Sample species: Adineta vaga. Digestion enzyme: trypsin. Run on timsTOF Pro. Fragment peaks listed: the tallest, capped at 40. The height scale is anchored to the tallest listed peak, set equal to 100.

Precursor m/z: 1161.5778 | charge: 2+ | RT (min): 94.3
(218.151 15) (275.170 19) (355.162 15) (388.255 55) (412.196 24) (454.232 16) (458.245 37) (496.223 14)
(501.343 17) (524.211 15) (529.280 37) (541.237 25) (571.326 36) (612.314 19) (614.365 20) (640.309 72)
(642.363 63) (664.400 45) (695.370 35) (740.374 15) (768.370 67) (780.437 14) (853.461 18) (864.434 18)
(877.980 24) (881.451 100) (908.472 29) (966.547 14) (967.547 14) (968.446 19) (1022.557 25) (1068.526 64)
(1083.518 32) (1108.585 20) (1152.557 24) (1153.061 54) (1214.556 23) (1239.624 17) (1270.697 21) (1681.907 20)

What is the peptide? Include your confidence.
WPGAEVQISDMSLEDYILGAK (firm)

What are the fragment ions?
218.151 y2, 275.170 y3, 355.162 internal-PGAE, 388.255 y4, 412.196 b4, 454.232 internal-PGAEV, 501.343 y5, 541.237 b5, 612.314 a6, 640.309 b6, 664.400 y6, 740.374 a7, 768.370 b7, 853.461 a8, 864.434 b8-NH3, 881.451 b8, 908.472 y8, 1068.526 y20++, 1083.518 b10, 1108.585 y10, 1152.557 parent-H2O++, 1153.061 parent-NH3++, 1214.556 b11, 1239.624 y11

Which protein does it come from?
Small ribosomal subunit protein uS7 domain-containing protein (EDS130_LOCUS3077, A0A813QFV2, Adineta ricciae), residues 25 to 45 (other genes whose proteins hold it: 1).